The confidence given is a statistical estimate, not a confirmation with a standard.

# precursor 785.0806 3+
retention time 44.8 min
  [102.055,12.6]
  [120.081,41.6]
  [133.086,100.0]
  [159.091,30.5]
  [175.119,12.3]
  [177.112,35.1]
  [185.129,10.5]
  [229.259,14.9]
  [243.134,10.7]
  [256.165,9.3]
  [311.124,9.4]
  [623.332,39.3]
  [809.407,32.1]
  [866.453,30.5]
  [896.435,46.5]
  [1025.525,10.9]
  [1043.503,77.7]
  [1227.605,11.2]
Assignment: IAAVEEVATLEAIFSWGFMLR
Probability correct: 90%
Mods: none; Molecular formula: C110H169N25O30S; Mass error: +0.5 ppm; Explained intensity: 66%; Organism: Vibrio cholerae
Ions assigned: 175.119 [y1], 623.332 [y5], 809.407 [y6], 896.435 [y7], 1043.503 [y8], 185.129 [b2], 256.165 [b3], 866.453 [b9-H2O], 243.134 [int LE], 102.055 [E immonium], 120.081 [F immonium], 159.091 [W immonium]

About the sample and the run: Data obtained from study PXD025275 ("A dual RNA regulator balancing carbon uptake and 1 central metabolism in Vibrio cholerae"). Organism(s): Vibrio cholerae O1 biovar El Tor str. N16961. Co-immunoprecipitation proteomics to identify proteins binding the small protein VcdP in Vibrio cholerae. Wild-type cells carrying an empty vector control or a SPA-tagged VcdP over-expression plasmid were pulled down with anti-FLAG antibody, in three replicates each. Conditions of this sample: material: cell lysate immunoprecipitate; genotype: wild type with empty vector control; treatment: anti-FLAG pull-down; medium: LB; time: mid-log phase. Protease for the digest: trypsin. Spectra from Q Exactive Plus, fragmentation method HCD.